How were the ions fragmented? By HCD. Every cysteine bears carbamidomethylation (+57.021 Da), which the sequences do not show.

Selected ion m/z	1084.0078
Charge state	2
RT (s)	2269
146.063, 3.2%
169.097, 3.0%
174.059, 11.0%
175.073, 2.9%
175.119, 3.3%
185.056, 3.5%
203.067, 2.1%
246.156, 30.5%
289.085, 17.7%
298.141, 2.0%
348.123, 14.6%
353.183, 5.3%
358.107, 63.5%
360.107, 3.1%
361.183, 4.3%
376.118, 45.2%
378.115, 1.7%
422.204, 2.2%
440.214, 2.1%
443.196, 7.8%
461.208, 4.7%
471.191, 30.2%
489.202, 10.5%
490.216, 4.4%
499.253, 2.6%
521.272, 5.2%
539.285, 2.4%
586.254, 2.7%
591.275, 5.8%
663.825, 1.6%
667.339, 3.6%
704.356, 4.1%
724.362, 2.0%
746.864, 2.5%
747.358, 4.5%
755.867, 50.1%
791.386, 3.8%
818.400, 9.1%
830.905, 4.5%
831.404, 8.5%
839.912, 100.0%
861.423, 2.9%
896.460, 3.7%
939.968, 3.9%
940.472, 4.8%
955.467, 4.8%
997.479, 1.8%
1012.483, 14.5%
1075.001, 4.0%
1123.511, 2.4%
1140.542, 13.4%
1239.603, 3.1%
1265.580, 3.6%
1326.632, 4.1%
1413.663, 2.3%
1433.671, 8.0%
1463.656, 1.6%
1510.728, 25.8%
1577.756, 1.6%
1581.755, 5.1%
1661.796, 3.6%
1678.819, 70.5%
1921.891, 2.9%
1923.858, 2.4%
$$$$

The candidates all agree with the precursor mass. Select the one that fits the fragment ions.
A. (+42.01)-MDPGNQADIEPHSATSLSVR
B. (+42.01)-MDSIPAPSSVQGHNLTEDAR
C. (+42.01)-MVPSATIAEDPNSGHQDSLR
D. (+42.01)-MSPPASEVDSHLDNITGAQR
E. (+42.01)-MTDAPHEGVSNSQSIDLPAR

B - (+42.01)-MDSIPAPSSVQGHNLTEDAR. Looking at matched b and y ions, we get 5 for A, 28 for B, 3 for C, 5 for D and 5 for E.

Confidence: very strong, 99%
Ions assigned: 175.119 is y1 | 246.156 is y2 | 361.183 is y3 | 591.275 is y5 | 704.356 is y6 | 818.400 is y7 | 955.467 is y8 | 1012.483 is y9 | 1140.542 is y10 | 1239.603 is y11 | 1326.632 is y12 | 663.825 is y12^2 | 1413.663 is y13 | 1510.728 is y14 | 755.867 is y14^2 | 1581.755 is y15 | 791.386 is y15^2 | 1678.819 is y16 | 839.912 is y16^2 | 896.460 is y17^2 | 939.968 is y18^2 | 997.479 is y19^2 | 174.059 is b1 | 289.085 is b2 | 376.118 is b3 | 489.202 is b4 | 586.254 is b5 | 1463.656 is b14 | 1123.511 is y10-NH3 | 746.864 is y14-H2O^2 | 747.358 is y14-NH3^2 | 1661.796 is y16-NH3 | 830.905 is y16-H2O^2 | 831.404 is y16-NH3^2 | 358.107 is b3-H2O | 471.191 is b4-H2O | 146.063 is a1 | 348.123 is a3 | 461.208 is a4 | 1075.001 is parent-H2O^2 | 169.097 is internal PA | 175.073 is internal SS | 185.056 is internal DS-H2O | 203.067 is internal DS | 353.183 is internal PAPS | 440.214 is internal PAPSS | 499.253 is internal PSSVQ | 539.285 is internal PAPSSV | 940.472 is y18^2+i